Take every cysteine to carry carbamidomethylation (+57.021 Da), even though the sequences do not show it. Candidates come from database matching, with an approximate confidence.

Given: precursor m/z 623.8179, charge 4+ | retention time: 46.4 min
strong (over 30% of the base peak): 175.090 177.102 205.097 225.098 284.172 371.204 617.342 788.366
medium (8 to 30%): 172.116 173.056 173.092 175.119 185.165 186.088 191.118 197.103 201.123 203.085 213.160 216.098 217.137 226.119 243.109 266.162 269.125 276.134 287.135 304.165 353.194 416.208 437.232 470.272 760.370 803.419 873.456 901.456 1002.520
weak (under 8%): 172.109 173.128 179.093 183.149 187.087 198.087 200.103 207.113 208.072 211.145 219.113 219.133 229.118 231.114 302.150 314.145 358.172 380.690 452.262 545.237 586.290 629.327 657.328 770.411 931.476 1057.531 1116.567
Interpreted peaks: 172.11 -> int. AQ-CO, 173.09 -> int. AT, 175.09 -> a2, 177.10 -> y3-H2O^2, 185.17 -> int. IV-CO, 186.09 -> int. NA, 191.12 -> int. FA-CO, 197.10 -> int. SH-CO, 198.09 -> int. TN-H2O, 200.10 -> int. AQ, 203.09 -> b2, 205.10 -> int. GF, 213.16 -> int. IV, 216.10 -> int. TN, 219.11 -> int. FA, 225.10 -> int. SH, 266.16 -> y2-H2O, 269.13 -> int. ATN-H2O, 276.13 -> int. GFA, 284.17 -> y2, 287.14 -> int. ATN, 304.17 -> int. VGF, 314.15 -> int. NAQ, 353.19 -> y3-H2O, 358.17 -> int. ATNA, 371.20 -> y3, 416.21 -> b4, 452.26 -> y4-H2O, 470.27 -> y4, 586.29 -> int. GRWW, 617.34 -> y5, 629.33 -> b11-H2O^2, 760.37 -> a6, 788.37 -> b6, 803.42 -> y6, 873.46 -> a7, 901.46 -> b7, 931.48 -> y7, 1002.52 -> y8, 1057.53 -> b9, 1116.57 -> y9
Matches:
- MAGRWWIVGFATNAQWFVSHK	99%
Mods: none
Elemental formula: C119H166N32O26S
Theoretical neutral mass: 2491.2372 Da
Intensity explained: 82%
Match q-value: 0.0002
Order not fixed by the main ion series: M1-A2, G3-R4, V8-G9, F10-T12, H20-K21

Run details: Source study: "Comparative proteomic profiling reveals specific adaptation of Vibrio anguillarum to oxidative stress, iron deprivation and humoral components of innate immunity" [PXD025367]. The sample: organism: Vibrio anguillarum. Proteins were proteolysed with trypsin. Peptides were fragmented with HCD and the spectra were recorded on Q Exactive.